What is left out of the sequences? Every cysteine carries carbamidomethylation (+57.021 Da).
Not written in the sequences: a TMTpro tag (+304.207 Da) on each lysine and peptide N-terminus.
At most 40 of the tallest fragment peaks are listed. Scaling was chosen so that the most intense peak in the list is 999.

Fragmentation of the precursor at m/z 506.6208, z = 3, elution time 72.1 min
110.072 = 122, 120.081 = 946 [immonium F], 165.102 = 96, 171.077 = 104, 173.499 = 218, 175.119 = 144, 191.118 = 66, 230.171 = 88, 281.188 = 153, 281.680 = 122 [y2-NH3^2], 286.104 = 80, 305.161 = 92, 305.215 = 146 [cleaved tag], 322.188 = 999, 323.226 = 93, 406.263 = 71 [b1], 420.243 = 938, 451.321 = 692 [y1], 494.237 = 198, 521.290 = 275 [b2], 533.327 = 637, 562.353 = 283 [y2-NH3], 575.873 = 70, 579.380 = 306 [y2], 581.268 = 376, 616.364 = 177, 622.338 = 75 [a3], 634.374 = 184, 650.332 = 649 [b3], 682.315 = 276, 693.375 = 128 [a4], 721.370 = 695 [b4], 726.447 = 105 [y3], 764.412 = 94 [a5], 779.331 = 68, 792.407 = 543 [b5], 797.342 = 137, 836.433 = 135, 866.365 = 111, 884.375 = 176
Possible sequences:
* TDEAAFQK, probability 99%
Modifications: only the fixed ones
Molecular formula: C55[13C]14H110N12[15N]4O21
Calculated monoisotopic mass: 1516.8383 Da
Intensity explained: 47%
Bond coverage: 7 of 7
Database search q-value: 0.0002
Measured neutral mass: 1516.841 Da
Residues the ladder does not order: none
Another precursor seems to contribute: DITSDTSGDFR, charge 3, m/z 506.59; its peaks: 175.119 (y1), 322.188 (y2), 494.237 (y4), 533.327 (b2), 581.268 (y5), 634.374 (b3), 682.315 (y6), 797.342 (y7), 836.433 (b5), 884.375 (y8)

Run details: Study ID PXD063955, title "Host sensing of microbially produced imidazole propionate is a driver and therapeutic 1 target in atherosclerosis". Sample organism: Mus musculus. Cleaved with trypsin. Precursors were fragmented using HCD; instrument: Orbitrap Fusion.